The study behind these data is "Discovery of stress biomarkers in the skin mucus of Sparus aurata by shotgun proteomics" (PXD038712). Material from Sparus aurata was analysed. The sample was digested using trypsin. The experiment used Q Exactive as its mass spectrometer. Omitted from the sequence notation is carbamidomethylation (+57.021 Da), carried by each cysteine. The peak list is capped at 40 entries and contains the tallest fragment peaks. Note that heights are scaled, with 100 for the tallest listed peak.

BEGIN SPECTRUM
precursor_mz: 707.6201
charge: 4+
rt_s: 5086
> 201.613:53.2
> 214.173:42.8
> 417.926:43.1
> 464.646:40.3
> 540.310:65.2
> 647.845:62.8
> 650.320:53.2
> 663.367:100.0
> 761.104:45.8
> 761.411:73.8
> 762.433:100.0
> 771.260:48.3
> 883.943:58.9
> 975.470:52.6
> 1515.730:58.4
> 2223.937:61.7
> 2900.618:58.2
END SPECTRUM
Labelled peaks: y6 (663.37), y7 +V (762.43), b11 2+ (647.85), b13 2+ +IN (761.41), b17-NH3 2+ (975.47)
Candidates, best first:
* NRPNRLIVDESINEDNSVVSLSQTK 0.60